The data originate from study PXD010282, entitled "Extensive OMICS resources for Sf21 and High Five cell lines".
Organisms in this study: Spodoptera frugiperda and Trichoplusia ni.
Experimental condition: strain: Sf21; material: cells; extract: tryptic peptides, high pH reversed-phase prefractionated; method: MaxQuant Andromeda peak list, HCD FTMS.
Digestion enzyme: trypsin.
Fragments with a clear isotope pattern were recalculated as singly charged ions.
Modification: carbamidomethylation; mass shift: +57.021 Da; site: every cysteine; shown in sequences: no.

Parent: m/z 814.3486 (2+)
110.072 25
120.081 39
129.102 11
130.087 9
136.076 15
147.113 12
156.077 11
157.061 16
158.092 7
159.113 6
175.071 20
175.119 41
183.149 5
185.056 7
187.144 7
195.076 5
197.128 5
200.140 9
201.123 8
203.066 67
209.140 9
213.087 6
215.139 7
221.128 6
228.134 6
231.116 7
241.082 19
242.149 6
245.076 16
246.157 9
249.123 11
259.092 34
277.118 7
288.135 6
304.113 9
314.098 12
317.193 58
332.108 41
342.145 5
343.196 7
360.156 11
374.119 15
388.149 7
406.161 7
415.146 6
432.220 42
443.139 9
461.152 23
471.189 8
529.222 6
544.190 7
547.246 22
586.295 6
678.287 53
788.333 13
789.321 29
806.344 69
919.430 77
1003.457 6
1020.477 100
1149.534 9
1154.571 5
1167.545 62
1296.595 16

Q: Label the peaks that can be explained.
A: 175.119 y1, 246.157 y2, 317.193 y3, 432.220 y4, 547.246 y5, 678.287 y6, 806.344 y7, 919.430 y8, 1020.477 y9, 1167.545 y10, 1296.595 y11, 203.066 b2, 332.108 b3, 461.152 b4, 158.092 y1-NH3, 788.333 y7-H2O, 789.321 y7-NH3, 1003.457 y9-NH3, 1149.534 y10-H2O, 185.056 b2-H2O, 314.098 b3-H2O, 443.139 b4-H2O, 175.071 a2, 304.113 a3, 187.144 int(TL-CO), 197.128 int(TL-H2O), 215.139 int(TL), 221.128 int(FT-CO), 241.082 int(EE-H2O), 242.149 int(LQ), 245.076 int(DE), 249.123 int(FT), 259.092 int(EE), 277.118 int(EF), 343.196 int(TLQ), 374.119 int(DEE), 388.149 int(EEF-H2O), 406.161 int(EEF), 120.081 imm(F)

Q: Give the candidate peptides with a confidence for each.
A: SDEEFTLQMDDAAR, firm